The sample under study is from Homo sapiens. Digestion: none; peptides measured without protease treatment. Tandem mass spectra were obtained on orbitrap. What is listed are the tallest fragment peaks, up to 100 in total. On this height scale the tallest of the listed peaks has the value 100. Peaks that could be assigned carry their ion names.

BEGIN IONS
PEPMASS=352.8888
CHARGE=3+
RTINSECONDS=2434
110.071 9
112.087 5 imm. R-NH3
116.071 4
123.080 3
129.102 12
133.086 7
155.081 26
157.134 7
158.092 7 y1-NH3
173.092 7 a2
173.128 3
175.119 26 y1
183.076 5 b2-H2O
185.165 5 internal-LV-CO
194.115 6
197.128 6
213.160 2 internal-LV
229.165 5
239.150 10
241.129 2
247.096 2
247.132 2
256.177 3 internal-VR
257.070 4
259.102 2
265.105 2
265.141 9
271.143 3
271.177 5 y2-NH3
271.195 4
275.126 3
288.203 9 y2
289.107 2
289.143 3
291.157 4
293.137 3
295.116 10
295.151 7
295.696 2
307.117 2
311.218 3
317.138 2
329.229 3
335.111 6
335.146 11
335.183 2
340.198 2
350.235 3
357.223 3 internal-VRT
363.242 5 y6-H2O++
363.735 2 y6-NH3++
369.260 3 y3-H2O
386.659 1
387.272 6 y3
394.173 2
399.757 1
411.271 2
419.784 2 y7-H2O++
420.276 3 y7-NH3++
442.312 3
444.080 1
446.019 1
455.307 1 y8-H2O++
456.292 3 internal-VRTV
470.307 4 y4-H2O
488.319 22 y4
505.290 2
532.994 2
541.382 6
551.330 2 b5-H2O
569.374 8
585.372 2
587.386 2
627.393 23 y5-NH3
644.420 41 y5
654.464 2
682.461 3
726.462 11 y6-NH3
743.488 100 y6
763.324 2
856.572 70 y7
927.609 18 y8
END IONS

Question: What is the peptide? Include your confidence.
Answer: EALVRTVLR
Chance of being right: 0.99
Also possible: none found

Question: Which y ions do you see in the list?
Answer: y1, y2, y3, y4, y5, y6, y7 and y8.

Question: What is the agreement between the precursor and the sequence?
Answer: The calculated m/z equals 352.8890; accordingly, the error equals -0.5 ppm.